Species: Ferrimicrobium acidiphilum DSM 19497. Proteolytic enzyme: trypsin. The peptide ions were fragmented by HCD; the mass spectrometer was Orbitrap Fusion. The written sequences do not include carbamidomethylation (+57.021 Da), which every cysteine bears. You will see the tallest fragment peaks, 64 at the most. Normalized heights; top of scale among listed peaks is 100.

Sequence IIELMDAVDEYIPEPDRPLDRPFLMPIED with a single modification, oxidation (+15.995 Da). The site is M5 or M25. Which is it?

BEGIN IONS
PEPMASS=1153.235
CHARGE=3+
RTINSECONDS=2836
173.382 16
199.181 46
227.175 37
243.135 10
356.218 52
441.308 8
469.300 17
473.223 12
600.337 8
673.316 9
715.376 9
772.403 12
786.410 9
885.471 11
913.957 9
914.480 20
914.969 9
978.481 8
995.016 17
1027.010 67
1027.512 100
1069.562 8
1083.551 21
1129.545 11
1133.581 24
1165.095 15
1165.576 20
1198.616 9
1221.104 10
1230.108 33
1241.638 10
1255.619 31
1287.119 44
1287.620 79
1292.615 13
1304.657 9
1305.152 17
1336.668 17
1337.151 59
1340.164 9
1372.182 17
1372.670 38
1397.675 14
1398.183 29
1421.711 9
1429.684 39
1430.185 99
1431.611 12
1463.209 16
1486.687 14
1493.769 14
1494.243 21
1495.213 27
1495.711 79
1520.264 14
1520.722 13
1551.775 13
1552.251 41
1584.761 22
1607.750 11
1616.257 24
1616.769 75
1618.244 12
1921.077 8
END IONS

The position is M25, as in IIELMDAVDEYIPEPDRPLDRPFLM(+15.99)PIED. The site that agrees with y17++ at 1027.010, y21++ at 1287.119 and y24++ at 1429.684 is M25 and not M5.

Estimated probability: 0.90
Fragment assignments:
199.181	a2
227.175	b2
356.218	b3
441.308	a4
469.300	b4
473.223	y4
600.337	b5
715.376	b6
786.410	b7
885.471	b8
913.957	y15++
978.481	y16++
995.016	y17-CH4SO++
1027.010	y17++
1027.512	y17++ 13C
1083.551	y18++
1129.545	b10
1133.581	y9
1165.095	y19++
1221.104	y20-NH3++
1287.119	y21++
1287.620	y21++ 13C
1292.615	b11
1304.657	y22-CH4SO++
1305.152	y22-CH4SO++ 13C
1336.668	y22++
1340.164	y23-CH4SO++
1372.182	y23++
1429.684	y24++
1430.185	y24++ 13C
1463.209	y25-CH4SO++
1486.687	y25-NH3++
1495.213	y25++
1495.711	y25++ 13C
1607.750	y27-NH3++
1616.257	y27++
1616.769	y27++ 13C